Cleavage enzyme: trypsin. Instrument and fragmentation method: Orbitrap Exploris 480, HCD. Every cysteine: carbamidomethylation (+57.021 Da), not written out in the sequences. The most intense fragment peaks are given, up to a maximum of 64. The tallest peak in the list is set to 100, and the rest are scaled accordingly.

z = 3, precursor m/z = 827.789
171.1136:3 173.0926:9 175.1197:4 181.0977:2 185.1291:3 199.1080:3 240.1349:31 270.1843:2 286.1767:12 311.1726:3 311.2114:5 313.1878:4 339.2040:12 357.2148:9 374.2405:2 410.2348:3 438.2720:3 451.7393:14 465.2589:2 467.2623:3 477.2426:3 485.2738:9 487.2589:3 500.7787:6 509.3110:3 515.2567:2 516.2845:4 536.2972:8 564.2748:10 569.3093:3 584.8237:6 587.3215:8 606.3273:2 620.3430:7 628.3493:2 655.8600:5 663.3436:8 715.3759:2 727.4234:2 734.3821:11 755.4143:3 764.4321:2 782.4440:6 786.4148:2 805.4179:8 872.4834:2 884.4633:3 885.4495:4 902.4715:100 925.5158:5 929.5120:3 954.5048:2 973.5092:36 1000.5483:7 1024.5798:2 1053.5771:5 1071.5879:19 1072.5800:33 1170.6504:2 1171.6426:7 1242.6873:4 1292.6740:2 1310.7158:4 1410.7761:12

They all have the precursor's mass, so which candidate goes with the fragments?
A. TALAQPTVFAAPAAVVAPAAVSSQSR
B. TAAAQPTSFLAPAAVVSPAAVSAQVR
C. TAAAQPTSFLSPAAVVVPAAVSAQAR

Option A, TALAQPTVFAAPAAVVAPAAVSSQSR. A count of matched b and y ions gives 23 for A, 2 for B and 3 for C.

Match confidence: near certain
Ion assignments:
171.1136 → AV internal
173.0926 → b2
175.1197 → y1
181.0977 → PT-18 internal
185.1291 → AL internal
199.1080 → PT internal
240.1349 → AAP internal
270.1843 → AVV internal
286.1767 → b3
311.1726 → AAPA internal
313.1878 → LAQ internal
339.2040 → b4-18
357.2148 → b4
438.2720 → PAAVV internal
451.7393 → y9^2
467.2623 → b5-18
477.2426 → y4
485.2738 → b5
487.2589 → y10^2
509.3110 → PAAVVA internal
516.2845 → PTVFA internal
564.2748 → y5
587.3215 → PTVFAA internal
663.3436 → y6
734.3821 → y7
764.4321 → b8-18
782.4440 → b8
805.4179 → y8
884.4633 → y9-18
885.4495 → y9-17
902.4715 → y9
929.5120 → b9
973.5092 → y10
1000.5483 → b10
1053.5771 → b11-18
1071.5879 → b11
1072.5800 → y11
1171.6426 → y12
1242.6873 → y13
1310.7158 → b14
1410.7761 → y15